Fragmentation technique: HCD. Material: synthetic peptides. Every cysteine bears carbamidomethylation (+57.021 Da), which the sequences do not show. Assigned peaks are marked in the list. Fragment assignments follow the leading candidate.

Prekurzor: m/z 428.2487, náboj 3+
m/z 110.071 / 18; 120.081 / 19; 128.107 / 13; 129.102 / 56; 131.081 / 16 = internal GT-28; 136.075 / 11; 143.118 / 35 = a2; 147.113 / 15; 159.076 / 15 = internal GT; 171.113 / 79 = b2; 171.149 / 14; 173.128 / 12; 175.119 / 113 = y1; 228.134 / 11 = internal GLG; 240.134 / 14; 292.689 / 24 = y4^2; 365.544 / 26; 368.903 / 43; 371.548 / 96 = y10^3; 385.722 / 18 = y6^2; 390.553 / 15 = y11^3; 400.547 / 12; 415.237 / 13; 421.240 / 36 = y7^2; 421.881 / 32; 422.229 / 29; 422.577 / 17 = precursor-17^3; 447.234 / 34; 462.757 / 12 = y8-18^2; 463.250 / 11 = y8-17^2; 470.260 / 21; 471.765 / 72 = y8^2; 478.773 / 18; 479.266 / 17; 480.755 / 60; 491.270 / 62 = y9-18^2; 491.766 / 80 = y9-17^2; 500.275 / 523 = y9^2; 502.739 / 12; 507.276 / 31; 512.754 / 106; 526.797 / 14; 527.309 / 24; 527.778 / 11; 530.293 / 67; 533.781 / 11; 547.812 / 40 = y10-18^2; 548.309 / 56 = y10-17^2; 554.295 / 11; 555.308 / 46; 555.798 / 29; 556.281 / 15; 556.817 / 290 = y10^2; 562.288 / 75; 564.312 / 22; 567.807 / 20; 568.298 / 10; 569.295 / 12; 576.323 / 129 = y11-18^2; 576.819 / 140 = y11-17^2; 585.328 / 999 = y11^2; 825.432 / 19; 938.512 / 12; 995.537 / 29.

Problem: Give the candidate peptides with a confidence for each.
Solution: LGLGTAGERPRR (prob. 0.99)